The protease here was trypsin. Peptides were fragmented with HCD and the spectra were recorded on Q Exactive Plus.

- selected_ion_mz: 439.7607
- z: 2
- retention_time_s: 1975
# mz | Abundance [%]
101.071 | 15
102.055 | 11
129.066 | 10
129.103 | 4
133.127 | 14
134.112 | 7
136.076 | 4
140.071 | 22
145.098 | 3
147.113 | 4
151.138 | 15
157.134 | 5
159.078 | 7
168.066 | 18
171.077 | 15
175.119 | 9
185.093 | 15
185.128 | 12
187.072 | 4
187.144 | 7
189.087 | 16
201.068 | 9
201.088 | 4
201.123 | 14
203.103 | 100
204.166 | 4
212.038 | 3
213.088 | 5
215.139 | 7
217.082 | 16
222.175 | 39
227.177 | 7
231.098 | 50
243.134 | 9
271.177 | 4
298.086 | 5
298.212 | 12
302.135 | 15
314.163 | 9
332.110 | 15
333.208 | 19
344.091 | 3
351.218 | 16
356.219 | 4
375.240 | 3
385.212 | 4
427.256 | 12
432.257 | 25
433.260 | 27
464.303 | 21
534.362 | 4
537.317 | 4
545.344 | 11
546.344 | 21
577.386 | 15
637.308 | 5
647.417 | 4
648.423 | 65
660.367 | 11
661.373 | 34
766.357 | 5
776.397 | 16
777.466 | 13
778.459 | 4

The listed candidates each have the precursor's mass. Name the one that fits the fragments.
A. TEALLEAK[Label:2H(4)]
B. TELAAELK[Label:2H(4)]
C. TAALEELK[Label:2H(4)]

It is A, TEALLEAK[Label:2H(4)]. Matches among the b and y ions: 9 for A, 5 for B and 2 for C.

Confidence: 0.99
Identified fragments:
- y1, 151.14
- y2, 222.18
- y3, 351.22
- y4, 464.30
- y5, 577.39
- y6, 648.42
- y7, 777.47
- b2, 231.10
- b3, 302.14
- y1-H2O, 133.13
- y1-NH3, 134.11
- y2-H2O, 204.17
- y3-H2O, 333.21
- b2-H2O, 213.09
- a2, 203.10
- AL-CO internal, 157.13
- AL internal, 185.13
- EA internal, 201.09
- LE-CO internal, 215.14
- LL internal, 227.18
- LE internal, 243.13
- ALL internal, 298.21
- LLE internal, 356.22
- EALL internal, 427.26
- E immonium, 102.06